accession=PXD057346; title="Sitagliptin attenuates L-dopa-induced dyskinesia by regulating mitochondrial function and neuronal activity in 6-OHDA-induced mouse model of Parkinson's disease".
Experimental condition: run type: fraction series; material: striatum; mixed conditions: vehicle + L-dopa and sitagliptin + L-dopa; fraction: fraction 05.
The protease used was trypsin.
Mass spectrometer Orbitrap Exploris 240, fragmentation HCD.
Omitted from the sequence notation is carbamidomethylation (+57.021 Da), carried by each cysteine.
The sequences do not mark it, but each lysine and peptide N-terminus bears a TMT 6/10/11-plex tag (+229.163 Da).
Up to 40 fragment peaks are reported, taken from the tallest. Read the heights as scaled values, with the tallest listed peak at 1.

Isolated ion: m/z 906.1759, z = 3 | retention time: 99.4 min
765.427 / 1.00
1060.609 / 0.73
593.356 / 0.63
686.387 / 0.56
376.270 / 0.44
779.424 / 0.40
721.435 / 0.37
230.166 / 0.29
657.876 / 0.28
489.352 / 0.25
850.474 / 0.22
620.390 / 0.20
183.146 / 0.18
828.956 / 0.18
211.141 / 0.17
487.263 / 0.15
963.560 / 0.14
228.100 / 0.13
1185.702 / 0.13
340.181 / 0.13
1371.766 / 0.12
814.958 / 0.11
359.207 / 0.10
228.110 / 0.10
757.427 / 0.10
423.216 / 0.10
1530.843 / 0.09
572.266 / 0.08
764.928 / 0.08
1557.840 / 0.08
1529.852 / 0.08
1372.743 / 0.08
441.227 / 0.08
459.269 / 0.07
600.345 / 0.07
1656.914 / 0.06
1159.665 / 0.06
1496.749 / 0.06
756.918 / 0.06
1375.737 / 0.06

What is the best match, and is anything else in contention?
EQIKLDEGWVPLETMIK [confident, 99%]

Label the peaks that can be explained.
183.15 internal-PL-CO
211.14 internal-PL
230.17 cleaved tag
340.18 internal-PLE
359.21 b1
376.27 y1
441.23 internal-PLET
459.27 a2
487.26 b2
489.35 y2
572.27 internal-PLETM
593.36 b6^2
600.35 b3
620.39 y3
657.88 b7^2
686.39 b8^2
721.44 y4
779.42 b9^2
828.96 b10^2
850.47 y5
963.56 y6
1060.61 y7
1185.70 b6
1371.77 b8
1529.85 a9
1530.84 a9 isotope
1557.84 b9
1656.91 b10

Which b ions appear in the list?
b1, b2, b3, b6, b7, b8, b9 and b10.

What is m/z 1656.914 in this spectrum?
The peak at m/z 1656.914 is b10: the first 10 residues (EQIKLDEGWV), charge 1+.

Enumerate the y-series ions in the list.
y1, y2, y3, y4, y5, y6 and y7.

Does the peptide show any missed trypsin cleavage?
Total missed: 1 (after K4).